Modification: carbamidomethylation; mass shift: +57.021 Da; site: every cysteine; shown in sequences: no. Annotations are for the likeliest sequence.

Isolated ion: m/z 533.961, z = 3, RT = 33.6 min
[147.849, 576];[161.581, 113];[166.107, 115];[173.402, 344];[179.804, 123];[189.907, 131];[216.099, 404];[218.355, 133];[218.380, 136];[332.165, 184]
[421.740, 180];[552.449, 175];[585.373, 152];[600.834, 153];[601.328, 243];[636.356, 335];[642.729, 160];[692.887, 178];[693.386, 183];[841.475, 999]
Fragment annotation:
* 841.475 = y7
* 600.834 = y10 2+
* 636.356 = y11 2+
* 692.887 = y12 2+
* 216.099 = b2
* 332.165 = internal LAM[Oxidation]
* 693.386 = y12 2+ 13C
ID: TNLAM[Oxidation]LVPTRPGWK
Confidence: 0.90
Calculated mass: 1598.8603 Da
Explained intensity: 49%
Bond coverage: 4 of 13
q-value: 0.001
Source protein: Phosphoenolpyruvate carboxykinase [GTP] (pckG, A0A0D8FW99)
Protein's organism: Ferrimicrobium acidiphilum
Neutral mass: 1598.861 Da
Order not fixed by the main ion series: T1-N2, M5-V7, P8-K14

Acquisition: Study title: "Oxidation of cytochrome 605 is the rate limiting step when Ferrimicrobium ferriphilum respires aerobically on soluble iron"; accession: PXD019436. Sample from Ferrimicrobium acidiphilum DSM 19497. Experimental condition: run type: fraction series; strain: DSM 19497; material: cells; fraction: basic reverse phase fraction 04. Digestion of the proteins employed trypsin. Instrument: Orbitrap Fusion (fragmentation by HCD).